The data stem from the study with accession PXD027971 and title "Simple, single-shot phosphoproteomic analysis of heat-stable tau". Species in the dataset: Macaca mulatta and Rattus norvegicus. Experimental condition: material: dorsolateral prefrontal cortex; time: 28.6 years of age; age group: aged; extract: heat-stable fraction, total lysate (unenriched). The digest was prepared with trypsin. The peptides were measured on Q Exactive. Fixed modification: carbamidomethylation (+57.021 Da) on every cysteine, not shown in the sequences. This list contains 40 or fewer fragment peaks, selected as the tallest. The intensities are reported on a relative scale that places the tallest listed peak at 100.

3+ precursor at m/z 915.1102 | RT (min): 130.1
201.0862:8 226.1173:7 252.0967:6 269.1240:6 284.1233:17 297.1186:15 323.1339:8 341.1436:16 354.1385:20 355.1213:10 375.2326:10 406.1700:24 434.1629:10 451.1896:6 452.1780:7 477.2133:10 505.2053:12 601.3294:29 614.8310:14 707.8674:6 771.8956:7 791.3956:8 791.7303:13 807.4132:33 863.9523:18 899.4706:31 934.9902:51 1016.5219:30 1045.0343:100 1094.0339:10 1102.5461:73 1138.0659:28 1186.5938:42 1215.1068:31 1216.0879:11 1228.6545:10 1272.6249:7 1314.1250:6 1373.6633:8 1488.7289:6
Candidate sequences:
  EANGPADGYAAIAQADRLTQEPESIR: 99%
Modified residues: none
Elemental formula: C115H183N35O43
Monoisotopic mass: 2742.3209 Da
Precursor error: -4.4 ppm
Explained intensity: 83%
Bonds covered: 16 of 25
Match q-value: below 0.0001
Observed mass: 2742.309 Da
Residues the ladder does not order: E1-A2, A15-D16, R17-E21, P22-E23, S24-R26
Ions assigned: y3 at 375.2326, y5 at 601.3294, y10 at 1228.6545, y10^2+ at 614.8310, y12^2+ at 707.8674, y13^2+ at 771.8956, y14^2+ at 807.4132, y15^2+ at 863.9523, y16^2+ at 899.4706, y17^2+ at 934.9902, y18^2+ at 1016.5219, y19^2+ at 1045.0343, y20^2+ at 1102.5461, y21^2+ at 1138.0659, y22^2+ at 1186.5938, y23^2+ at 1215.1068, b2 at 201.0862, y20-17^2+ at 1094.0339, b3-18 at 297.1186, b4-18 at 354.1385, b4-17 at 355.1213, b5-18 at 451.1896, b5-17 at 452.1780, GPA internal at 226.1173, NGP internal at 269.1240, PAD internal at 284.1233, GPAD internal at 341.1436